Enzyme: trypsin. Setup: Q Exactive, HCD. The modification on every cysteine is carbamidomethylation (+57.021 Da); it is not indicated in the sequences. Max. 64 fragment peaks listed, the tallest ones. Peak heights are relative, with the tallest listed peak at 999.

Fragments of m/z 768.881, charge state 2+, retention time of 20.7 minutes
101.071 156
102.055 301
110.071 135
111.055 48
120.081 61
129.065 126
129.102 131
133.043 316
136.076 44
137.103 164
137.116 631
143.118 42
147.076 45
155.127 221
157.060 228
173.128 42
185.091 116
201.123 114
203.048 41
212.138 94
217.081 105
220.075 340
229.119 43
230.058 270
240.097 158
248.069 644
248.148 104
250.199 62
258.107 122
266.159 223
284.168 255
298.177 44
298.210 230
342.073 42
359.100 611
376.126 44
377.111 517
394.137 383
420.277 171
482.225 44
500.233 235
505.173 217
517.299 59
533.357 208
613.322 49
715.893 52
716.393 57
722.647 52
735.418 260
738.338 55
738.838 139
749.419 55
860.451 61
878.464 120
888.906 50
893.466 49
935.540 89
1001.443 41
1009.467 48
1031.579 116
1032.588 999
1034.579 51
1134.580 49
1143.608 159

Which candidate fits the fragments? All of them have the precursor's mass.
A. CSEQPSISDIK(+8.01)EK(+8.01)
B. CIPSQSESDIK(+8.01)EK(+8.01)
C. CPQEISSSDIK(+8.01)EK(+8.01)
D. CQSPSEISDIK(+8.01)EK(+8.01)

A. b and y ions with a match: 10 for A, 5 for B, 5 for C and 6 for D.

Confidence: 99%
Explained peaks: 1032.588 is y9+, 248.069 is b2+, 137.116 is y1-H2O+, 359.100 is b3-H2O+, 377.111 is b3+, 220.075 is a2+, 133.043 is a1+, 102.055 is E immonium, 230.058 is b2-H2O+, 735.418 is y6+, 284.168 is y2+, 500.233 is int(PSISD), 266.159 is y2-H2O+, 155.127 is y1+, 505.173 is b4+, 533.357 is y4+, 420.277 is y3+, 1143.608 is y10-NH3+, 240.097 is int(EQ-H2O), 101.071 is Q immonium, 258.107 is int(EQ), 185.091 is int(PS), 201.123 is int(SI), 217.081 is int(SE), 935.540 is y8+, 250.199 is int(IK(+8.01)), 613.322 is int(PSISDI), 298.177 is int(PSI), 229.119 is int(DI), 173.128 is int(SI-CO)